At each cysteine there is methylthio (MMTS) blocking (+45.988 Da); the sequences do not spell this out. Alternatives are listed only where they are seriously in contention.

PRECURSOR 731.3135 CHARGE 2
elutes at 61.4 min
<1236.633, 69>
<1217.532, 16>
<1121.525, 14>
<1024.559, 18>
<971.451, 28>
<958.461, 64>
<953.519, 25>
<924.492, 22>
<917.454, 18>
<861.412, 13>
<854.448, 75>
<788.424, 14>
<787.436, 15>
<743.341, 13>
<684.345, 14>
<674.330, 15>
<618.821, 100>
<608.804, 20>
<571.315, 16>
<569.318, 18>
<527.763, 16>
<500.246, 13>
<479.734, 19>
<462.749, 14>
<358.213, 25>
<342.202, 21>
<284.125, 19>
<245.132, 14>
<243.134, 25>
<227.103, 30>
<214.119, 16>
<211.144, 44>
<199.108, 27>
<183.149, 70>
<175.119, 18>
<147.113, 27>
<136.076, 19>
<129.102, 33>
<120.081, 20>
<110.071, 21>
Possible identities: {"(-17.03)-QCFHEEVEQGVK": 0.90}
Error: +4.1 ppm | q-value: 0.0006 | From protein: Transmembrane emp24 domain-containing protein 3 (Tmed3, Q6AY25) | Position in protein: 43-54 | Species: Rattus norvegicus | Precursor neutral mass: 1460.612 Da | Order not fixed by the main ion series: Q1-F3, E6-V11
Explained peaks: [(110.071, "Imm-H"), (120.081, "Imm-F"), (129.102, "y1-18"), (147.113, "y1"), (527.763, "y9^2+"), (788.424, "y7"), (917.454, "y8")]

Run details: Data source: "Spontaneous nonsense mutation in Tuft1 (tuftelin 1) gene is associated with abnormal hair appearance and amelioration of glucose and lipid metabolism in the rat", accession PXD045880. Origin (species): Rattus norvegicus. The sample: strain: BXH6 recombinant inbred; material: liver; genotype: Tuft1 nonsense mutant. Cleavage enzyme: trypsin. MS instrument: Orbitrap Exploris 480 | fragmentation: HCD.